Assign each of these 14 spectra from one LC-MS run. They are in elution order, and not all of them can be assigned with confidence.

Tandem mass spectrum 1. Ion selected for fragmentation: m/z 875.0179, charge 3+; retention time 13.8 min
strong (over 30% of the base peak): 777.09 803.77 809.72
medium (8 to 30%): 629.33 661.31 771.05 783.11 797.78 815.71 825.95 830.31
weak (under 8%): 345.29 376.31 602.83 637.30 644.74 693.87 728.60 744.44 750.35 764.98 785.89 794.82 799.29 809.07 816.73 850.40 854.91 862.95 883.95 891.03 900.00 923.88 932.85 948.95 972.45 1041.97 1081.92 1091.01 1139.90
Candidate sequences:
1. (+229.16)-DGSGT(+79.97)PSRHS(+79.97)LS(+79.97)GSS(+79.97)PGMK(+229.16), probability 0.35
2. (+229.16)-DGSGT(+79.97)PS(+79.97)RHSLS(+79.97)GSS(+79.97)PGMK(+229.16), probability 0.20
3. (+229.16)-DGS(+79.97)GTPSRHS(+79.97)LS(+79.97)GSS(+79.97)PGMK(+229.16), probability 0.15
4. (+229.16)-DGS(+79.97)GTPS(+79.97)RHSLS(+79.97)GSS(+79.97)PGMK(+229.16), probability 0.05
Same sequence; the site is what is uncertain.
Fragment matches (best match):
345.29 → b1
376.31 → y1
602.83 → b9 2+
629.33 → b5-H3PO4
661.31 → y4 or y10-H3PO4 2+
693.87 → b11-H3PO4 2+
777.09 → b12-H3PO4 2+
854.91 → b13 2+
900.00 → y14-H3PO4 2+
932.85 → b15-H3PO4 2+
948.95 → y14 2+
972.45 → y7
1091.01 → y18-H3PO4 2+
1139.90 → y18 2+

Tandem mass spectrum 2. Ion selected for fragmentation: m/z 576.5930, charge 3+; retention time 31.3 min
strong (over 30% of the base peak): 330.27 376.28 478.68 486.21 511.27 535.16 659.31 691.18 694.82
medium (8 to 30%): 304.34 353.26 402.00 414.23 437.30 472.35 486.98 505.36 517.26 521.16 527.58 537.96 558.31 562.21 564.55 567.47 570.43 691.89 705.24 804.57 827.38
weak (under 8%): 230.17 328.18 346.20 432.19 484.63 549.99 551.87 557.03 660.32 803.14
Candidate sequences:
1. (+229.16)-S(+79.97)RT(+79.97)S(+79.97)PAPWK(+229.16), probability 0.98
Fragment matches:
330.27 → y3 2+
376.28 → y1
402.00 → b4-H3PO4 2+
414.23 → y5 2+
486.21 → b6-H3PO4 2+
562.21 → y2
659.31 → y3
660.32 → y3 M+1
803.14 → b4-H3PO4
827.38 → y5

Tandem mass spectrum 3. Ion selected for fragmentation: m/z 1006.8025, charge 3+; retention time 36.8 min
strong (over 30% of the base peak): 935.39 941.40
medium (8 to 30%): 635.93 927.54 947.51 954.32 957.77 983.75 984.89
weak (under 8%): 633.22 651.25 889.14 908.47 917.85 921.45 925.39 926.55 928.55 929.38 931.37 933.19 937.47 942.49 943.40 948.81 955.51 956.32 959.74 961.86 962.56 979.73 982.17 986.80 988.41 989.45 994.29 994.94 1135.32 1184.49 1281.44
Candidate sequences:
1. (+229.16)-IIS(+79.97)PGSSTPSSTRS(+79.97)PPPGRDESYPR with an M+1 precursor, probability 0.20
2. (+229.16)-IISPGSST(+79.97)PSSTRS(+79.97)PPPGRDESYPR with an M+1 precursor, probability 0.05
3. (+229.16)-IIS(+79.97)PGSST(+79.97)PSSTRSPPPGRDESYPR with an M+1 precursor, probability 0.05
Same sequence; the site is what is uncertain.
Fragment matches (best match):
635.93 → y11 2+
651.25 → y5
935.39 → y16 2+
954.32 → b8-H3PO4
955.51 → b8-H3PO4 M+1
983.75 → y17 2+
1135.32 → b20-H3PO4 2+
1281.44 → y23 2+

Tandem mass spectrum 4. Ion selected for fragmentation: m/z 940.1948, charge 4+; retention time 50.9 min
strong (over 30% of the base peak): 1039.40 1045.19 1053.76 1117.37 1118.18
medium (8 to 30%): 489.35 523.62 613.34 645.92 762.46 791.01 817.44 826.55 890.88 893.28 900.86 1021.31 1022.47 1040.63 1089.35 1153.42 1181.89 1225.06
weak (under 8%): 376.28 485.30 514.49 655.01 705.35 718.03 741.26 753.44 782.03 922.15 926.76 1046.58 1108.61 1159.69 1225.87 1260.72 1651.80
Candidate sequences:
1. (+229.16)-NTS(+79.97)PTTQPTASGAGAPVM(+15.99)TGAGESTNPENSELK(+229.16) with an M+1 precursor, probability 0.70
2. (+229.16)-NT(+79.97)SPTTQPTASGAGAPVM(+15.99)TGAGESTNPENSELK(+229.16) with an M+1 precursor, probability 0.10
Same sequence; the site is what is uncertain.
Fragment matches (best match):
376.28 → y1
489.35 → y2
523.62 → y7 2+
655.01 → b10 2+
705.35 → y4
762.46 → b13 2+
791.01 → b14 2+
893.28 → b6-H2O
1021.31 → b7-H2O
1022.47 → b7-H2O M+1
1039.40 → b7
1045.19 → y7 or y18-NH3 2+
1053.76 → y18 2+
1089.35 → y19 2+
1117.37 → y20 2+
1153.42 → y21 2+
1159.69 → y8
1181.89 → y22 2+
1225.06 → y23 2+
1651.80 → b15

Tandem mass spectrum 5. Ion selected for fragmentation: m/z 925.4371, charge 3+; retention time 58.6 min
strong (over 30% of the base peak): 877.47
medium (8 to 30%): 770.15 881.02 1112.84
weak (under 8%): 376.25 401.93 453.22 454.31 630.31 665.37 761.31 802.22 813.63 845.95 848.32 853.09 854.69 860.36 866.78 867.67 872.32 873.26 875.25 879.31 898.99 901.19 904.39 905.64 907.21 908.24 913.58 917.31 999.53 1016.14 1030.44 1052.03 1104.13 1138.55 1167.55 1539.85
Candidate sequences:
1. (+229.16)-PGS(+79.97)PEAAETSPPSNIIDHC(+57.02)EK(+229.16), probability 0.95
Fragment matches:
401.93 → y4 2+
453.22 → b3-H3PO4
454.31 → b3-H3PO4 M+1
665.37 → y3
770.15 → y11 2+
802.22 → y4
813.63 → y12 2+
848.32 → b6
901.19 → b7-H2O
917.31 → y5
999.53 → y16 2+
1112.84 → y18 2+
1138.55 → b10-H3PO4

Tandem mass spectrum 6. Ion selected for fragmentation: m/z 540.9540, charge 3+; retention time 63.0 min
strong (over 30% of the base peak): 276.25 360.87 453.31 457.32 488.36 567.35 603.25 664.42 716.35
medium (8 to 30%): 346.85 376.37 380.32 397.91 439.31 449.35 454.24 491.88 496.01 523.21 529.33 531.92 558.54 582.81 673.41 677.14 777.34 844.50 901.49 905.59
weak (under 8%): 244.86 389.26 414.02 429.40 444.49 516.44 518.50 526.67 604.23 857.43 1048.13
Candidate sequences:
1. (+229.16)-NIPS(-18.01)PGQLDPDTR, probability 0.85
Fragment matches:
244.86 → y4 2+
276.25 → y2
360.87 → b5 2+
380.32 → b6-H2O 2+
389.26 → b6 2+
429.40 → a2
439.31 → b2-H2O
444.49 → b7-H2O 2+
453.31 → b7 2+
457.32 → b2
488.36 → y4
558.54 → b9-H2O 2+
567.35 → b9 2+
582.81 → y11 2+
603.25 → y5
604.23 → y5 M+1
664.42 → b11-H2O 2+
673.41 → b11 2+
716.35 → y6
777.34 → b6
844.50 → y7
901.49 → y8
905.59 → b7

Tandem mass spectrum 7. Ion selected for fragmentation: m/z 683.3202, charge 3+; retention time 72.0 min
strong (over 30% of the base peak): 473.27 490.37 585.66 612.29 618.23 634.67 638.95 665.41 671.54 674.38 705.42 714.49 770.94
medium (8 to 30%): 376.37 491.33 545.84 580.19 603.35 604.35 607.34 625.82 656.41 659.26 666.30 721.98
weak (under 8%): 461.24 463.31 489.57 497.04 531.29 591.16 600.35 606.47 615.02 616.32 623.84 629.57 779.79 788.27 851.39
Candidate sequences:
1. (+229.16)-AIS(+79.97)TGS(+79.97)LAS(+79.97)STLNK(+229.16), probability 0.30
2. (+229.16)-AIS(+79.97)TGS(+79.97)LASS(+79.97)TLNK(+229.16), probability 0.10
3. (+229.16)-AIST(+79.97)GS(+79.97)LAS(+79.97)STLNK(+229.16), probability 0.10
4. (+229.16)-AIS(+79.97)T(+79.97)GSLAS(+79.97)STLNK(+229.16), probability 0.05
Same sequence; the site is what is uncertain.
Fragment matches (best match):
376.37 → y1
461.24 → b7-H3PO4 2+
490.37 → y2
491.33 → y2 M+1
497.04 → b8-H3PO4 2+
545.84 → b8 2+
580.19 → b9-H3PO4 2+
603.35 → y3
604.35 → y3 M+1
606.47 → y9-H3PO4 2+
623.84 → b10-H3PO4 2+
629.57 → b9 2+
674.38 → b11-H3PO4 2+
714.49 → b11-H2O 2+
770.94 → b12-H2O 2+
779.79 → b12 2+

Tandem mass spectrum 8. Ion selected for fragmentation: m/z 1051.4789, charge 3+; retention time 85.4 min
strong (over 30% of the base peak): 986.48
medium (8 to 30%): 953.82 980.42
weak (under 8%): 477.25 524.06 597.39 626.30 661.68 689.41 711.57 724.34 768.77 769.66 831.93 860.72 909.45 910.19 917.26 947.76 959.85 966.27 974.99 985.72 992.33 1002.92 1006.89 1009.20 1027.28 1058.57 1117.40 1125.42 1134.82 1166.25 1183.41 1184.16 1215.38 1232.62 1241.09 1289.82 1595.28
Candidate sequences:
1. (+229.16)-VIS(+79.97)DS(+79.97)ESDIGGS(+79.97)DVEFK(+229.16)PDTK(+229.16), probability 0.50
2. (+229.16)-VIS(+79.97)DSES(+79.97)DIGGS(+79.97)DVEFK(+229.16)PDTK(+229.16), probability 0.40
Same sequence; the site is what is uncertain.
Fragment matches (best match):
477.25 → y2
524.06 → y5 2+
597.39 → y6 2+
626.30 → b4-H3PO4
689.41 → y4
711.57 → y8 2+
724.34 → b4
860.72 → y12-H3PO4 2+
917.26 → y13-H3PO4 2+
966.27 → y13 2+
980.42 → b15 2+
992.33 → a6
1166.25 → y17-H3PO4 2+
1183.41 → b17-H3PO4 2+
1215.38 → y17 2+
1289.82 → b19-H3PO4 2+

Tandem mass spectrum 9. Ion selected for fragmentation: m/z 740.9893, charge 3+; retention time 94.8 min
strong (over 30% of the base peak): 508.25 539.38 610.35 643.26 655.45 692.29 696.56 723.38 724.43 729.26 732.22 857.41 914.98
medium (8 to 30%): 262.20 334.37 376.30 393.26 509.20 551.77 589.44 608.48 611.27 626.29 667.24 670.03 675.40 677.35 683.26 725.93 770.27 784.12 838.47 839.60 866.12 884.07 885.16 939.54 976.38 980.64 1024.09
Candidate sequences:
1. (+229.16)-PLVALDTDS(+79.97)DDDFDMSR, probability 0.90
2. (+229.16)-PLVALDT(+79.97)DSDDDFDMSR, probability 0.10
Same sequence; the site is what is uncertain.
Fragment matches (best match):
262.20 → y2
393.26 → y3
508.25 → y4
509.20 → y4 M+1
539.38 → b3
610.35 → b4
643.26 → y11-H3PO4 2+
655.45 → y5
677.35 → b11-H3PO4 2+
692.29 → y11 2+
723.38 → b5
724.43 → b5 M+1
770.27 → y6
784.12 → b12 2+
838.47 → b6
839.60 → b6 M+1
857.41 → b13 2+
866.12 → b14-H3PO4 2+
885.16 → y7
914.98 → b14 2+
939.54 → b7
980.64 → b15 2+
1024.09 → b16 2+

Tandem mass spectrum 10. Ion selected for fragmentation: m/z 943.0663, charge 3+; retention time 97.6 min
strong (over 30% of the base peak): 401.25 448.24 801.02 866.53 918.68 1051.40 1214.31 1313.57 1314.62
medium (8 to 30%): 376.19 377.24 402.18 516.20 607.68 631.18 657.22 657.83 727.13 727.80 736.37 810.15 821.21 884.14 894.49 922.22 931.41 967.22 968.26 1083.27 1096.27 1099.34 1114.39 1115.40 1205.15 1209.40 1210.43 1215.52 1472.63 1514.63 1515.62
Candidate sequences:
1. (+229.16)-FAPEM(+15.99)DDYVGTFLEGC(+47.98)QDDPER, probability 0.85
Fragment matches:
401.25 → y3
402.18 → y3 M+1
448.24 → b2
516.20 → y4
607.68 → b8 2+
631.18 → y5
727.80 → b11-H2O 2+ or b11-NH3 2+
736.37 → b11 2+
801.02 → b12-H2O 2+
810.15 → b12 2+
821.21 → b5
866.53 → b13 2+
931.41 → b14 2+
967.22 → y8
968.26 → y8 M+1
1051.40 → b7
1096.27 → y9
1099.34 → b17 2+
1205.15 → b19-H2O 2+
1209.40 → y10
1210.43 → y10 M+1
1214.31 → b19 2+ or b8
1313.57 → b9
1314.62 → b9 M+1
1514.63 → y13
1515.62 → y13 M+1

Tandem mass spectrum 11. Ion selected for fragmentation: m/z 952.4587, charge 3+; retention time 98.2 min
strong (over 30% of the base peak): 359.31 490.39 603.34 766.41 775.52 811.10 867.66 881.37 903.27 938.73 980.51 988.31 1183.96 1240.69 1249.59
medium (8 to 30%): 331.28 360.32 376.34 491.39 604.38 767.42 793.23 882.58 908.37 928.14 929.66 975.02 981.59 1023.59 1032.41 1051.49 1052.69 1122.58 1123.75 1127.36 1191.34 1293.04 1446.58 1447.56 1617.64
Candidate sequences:
1. (+229.16)-EPAC(+47.98)DDPDTEQAALAAVDYINK(+229.16), probability 0.85
Fragment matches:
359.31 → b1
360.32 → b1 M+1
376.34 → y1
490.39 → y2
491.39 → y2 M+1
603.34 → y3
604.38 → y3 M+1
766.41 → y4
767.42 → y4 M+1
775.52 → b12 2+
793.23 → b5
811.10 → b13 2+
867.66 → b14 2+
881.37 → y5
903.27 → b15 2+
908.37 → b6
938.73 → b16 2+
980.51 → y6
981.59 → y6 M+1
988.31 → b17 2+
1032.41 → y17 2+
1051.49 → y7
1122.58 → y8
1123.75 → y8 M+1
1127.36 → b19 2+
1183.96 → b20 2+
1240.69 → b21 2+

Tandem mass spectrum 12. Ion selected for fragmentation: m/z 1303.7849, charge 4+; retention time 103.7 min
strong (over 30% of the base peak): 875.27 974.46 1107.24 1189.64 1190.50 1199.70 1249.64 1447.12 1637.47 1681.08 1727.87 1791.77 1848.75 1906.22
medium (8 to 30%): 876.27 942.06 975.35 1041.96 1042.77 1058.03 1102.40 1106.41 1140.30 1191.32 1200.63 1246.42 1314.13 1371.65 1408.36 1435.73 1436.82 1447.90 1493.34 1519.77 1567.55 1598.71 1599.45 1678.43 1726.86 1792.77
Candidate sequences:
1. (+229.16)-DK(+229.16)QEDS(+79.97)S(+79.97)DDDEAEEGEVEDENSS(+79.97)DVELDTLSQVEEESLLR, probability 0.15
2. (+229.16)-DK(+229.16)QEDS(+79.97)S(+79.97)DDDEAEEGEVEDENS(+79.97)SDVELDTLSQVEEESLLR, probability 0.15
3. (+229.16)-DK(+229.16)QEDS(+79.97)S(+79.97)DDDEAEEGEVEDENSSDVELDT(+79.97)LSQVEEESLLR, probability 0.10
4. (+229.16)-DK(+229.16)QEDS(+79.97)SDDDEAEEGEVEDENS(+79.97)S(+79.97)DVELDTLSQVEEESLLR, probability 0.05
Same sequence; the site is what is uncertain.
Fragment matches (best match):
875.27 → y7
876.27 → y7 M+1
942.06 → b11 2+
974.46 → y8
975.35 → y8 M+1
1041.96 → b13 2+
1102.40 → y9
1106.41 → b14 2+
1189.64 → y10
1190.50 → y10 M+1
1199.70 → b16 2+ or b17-H3PO4 2+
1408.36 → b7 or y24 2+
1435.73 → b20 2+
1681.08 → y30-H3PO4 2+
1726.86 → b25 2+

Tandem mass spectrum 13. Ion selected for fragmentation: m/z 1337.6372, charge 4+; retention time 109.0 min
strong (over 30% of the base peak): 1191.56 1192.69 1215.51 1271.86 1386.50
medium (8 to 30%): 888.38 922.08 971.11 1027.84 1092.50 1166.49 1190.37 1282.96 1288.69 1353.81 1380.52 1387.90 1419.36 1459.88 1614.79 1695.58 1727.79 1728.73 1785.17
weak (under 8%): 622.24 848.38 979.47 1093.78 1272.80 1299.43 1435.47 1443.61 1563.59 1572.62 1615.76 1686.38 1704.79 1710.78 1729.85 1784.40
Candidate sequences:
1. (+229.16)-SESGEEMLVPFQDTPVEVEQNTELPDYLPEDES(+79.97)PTK(+229.16)EQDK(+229.16) with an M+1 precursor, probability 0.75
2. (+229.16)-SESGEEMLVPFQDTPVEVEQNTELPDYLPEDESPT(+79.97)K(+229.16)EQDK(+229.16) with an M+1 precursor, probability 0.05
Same sequence; the site is what is uncertain.
Fragment matches (best match):
848.38 → b6
922.08 → y12-H3PO4 2+
971.11 → y12 2+
979.47 → b7
1027.84 → y13 2+
1092.50 → b8
1166.49 → y15 2+ or y16-H3PO4 2+
1191.56 → b9
1192.69 → b9 M+1
1215.51 → y16 2+
1271.86 → y17 2+
1288.69 → b10
1353.81 → y30 3+
1419.36 → y32 3+
1443.61 → y20 2+
1459.88 → b24 2+
1686.38 → y24 2+
1784.40 → y26 2+

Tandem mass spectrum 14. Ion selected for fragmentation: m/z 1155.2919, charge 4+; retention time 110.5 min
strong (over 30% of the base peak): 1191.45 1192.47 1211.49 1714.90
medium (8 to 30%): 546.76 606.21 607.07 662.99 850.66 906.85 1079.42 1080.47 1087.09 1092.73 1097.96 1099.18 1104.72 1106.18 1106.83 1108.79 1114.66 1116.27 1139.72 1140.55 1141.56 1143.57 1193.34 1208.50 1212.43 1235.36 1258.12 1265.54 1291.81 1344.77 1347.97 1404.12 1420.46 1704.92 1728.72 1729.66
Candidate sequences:
1. (+229.16)-SESGEEMLVPFQDTPVEVEQNTELPDYLPEDES(+79.97)PTK(+229.16) with an M+1 precursor, probability 0.80
2. (+229.16)-SESGEEMLVPFQDTPVEVEQNTELPDYLPEDESPT(+79.97)K(+229.16) with an M+1 precursor, probability 0.05
Same sequence; the site is what is uncertain.
Fragment matches (best match):
546.76 → b8 2+
606.21 → y8 2+
662.99 → y9 2+
850.66 → y12 2+
906.85 → y13 2+
1114.66 → y7
1191.45 → b9
1211.49 → y8
1212.43 → y8 M+1
1704.92 → y27-H2O 2+
1714.90 → y13-H3PO4

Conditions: Species: Homo sapiens. The sample: strain: HEK293T; material: cells; extract: phosphopeptide enrichment (Fe-NTA); fraction: 4. The sample was digested using trypsin. Instrument and fragmentation method: Orbitrap Fusion Lumos, CID. Low-resolution MS/MS; allow 0.5 m/z on fragment masses.